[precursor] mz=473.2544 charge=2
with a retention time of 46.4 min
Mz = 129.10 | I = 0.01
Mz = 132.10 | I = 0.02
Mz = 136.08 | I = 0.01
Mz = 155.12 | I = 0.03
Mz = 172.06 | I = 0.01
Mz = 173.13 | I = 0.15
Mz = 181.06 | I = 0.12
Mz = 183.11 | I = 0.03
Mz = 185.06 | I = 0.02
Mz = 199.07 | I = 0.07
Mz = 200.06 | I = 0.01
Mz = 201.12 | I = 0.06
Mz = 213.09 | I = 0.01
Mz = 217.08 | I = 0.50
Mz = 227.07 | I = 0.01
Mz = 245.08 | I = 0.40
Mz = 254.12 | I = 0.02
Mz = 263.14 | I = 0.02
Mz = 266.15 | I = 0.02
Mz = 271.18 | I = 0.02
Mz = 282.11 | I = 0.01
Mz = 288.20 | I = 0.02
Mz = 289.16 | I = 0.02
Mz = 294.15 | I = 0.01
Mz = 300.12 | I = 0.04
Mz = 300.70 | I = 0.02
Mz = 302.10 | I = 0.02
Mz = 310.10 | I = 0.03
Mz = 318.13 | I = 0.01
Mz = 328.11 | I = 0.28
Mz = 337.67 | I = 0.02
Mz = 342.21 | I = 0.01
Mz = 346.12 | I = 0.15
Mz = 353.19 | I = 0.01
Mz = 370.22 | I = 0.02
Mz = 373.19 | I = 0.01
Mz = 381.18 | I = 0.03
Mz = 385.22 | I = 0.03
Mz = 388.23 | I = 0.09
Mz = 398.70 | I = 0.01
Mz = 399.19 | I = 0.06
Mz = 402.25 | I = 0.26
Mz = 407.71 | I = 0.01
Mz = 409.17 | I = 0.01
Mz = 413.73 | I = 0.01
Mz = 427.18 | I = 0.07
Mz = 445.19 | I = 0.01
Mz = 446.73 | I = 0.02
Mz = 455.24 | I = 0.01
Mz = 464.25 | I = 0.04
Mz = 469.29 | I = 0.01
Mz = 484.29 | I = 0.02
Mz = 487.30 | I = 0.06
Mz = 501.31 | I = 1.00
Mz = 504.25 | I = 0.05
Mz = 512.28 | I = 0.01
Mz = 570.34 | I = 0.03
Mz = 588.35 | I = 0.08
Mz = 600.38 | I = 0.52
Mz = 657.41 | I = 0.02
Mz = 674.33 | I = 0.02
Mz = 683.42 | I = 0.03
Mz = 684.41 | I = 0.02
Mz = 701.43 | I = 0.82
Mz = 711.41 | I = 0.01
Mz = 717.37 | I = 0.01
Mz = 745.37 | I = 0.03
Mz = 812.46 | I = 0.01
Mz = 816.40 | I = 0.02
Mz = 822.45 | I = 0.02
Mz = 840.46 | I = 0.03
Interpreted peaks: 132.10 [y1], 288.20 [y2], 402.25 [y3], 501.31 [y4], 600.38 [y5], 300.70 [y5++], 701.43 [y6], 245.08 [b2], 346.12 [b3], 445.19 [b4], 407.71 [b7++], 271.18 [y2-NH3], 385.22 [y3-NH3], 484.29 [y4-NH3], 683.42 [y6-H2O], 684.41 [y6-NH3], 342.21 [y6-H2O++], 812.46 [y7-H2O], 227.07 [b2-H2O], 328.11 [b3-H2O], 427.18 [b4-H2O], 398.70 [b7-H2O++], 217.08 [a2], 318.13 [a3], 464.25 [parent-H2O++], 173.13 [internal TV-CO], 183.11 [internal TV-H2O], 201.12 [internal TV], 370.22 [internal VNR], 469.29 [internal VVNR]
Rank 1: DETVVNRI
Match probability: 0.99
Runners-up: none found
Elemental formula: C39H68N12O15; Precursor mass error: +1.6 ppm; Cleavages seen: 6 of 7; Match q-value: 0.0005; Protein: DNA mismatch repair protein Mlh1 (MLH1, P40692); Precursor neutral mass: 944.494 Da

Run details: Sample species: Homo sapiens. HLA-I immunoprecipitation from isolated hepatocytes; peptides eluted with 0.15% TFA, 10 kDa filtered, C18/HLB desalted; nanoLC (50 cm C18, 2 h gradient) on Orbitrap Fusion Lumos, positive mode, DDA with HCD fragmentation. Conditions of this sample: extract: HLA-I bound peptides (immunoprecipitation). Note that the peptides were measured with no protease digestion. Acquisition details: instrument Orbitrap Fusion Lumos, fragmentation HCD.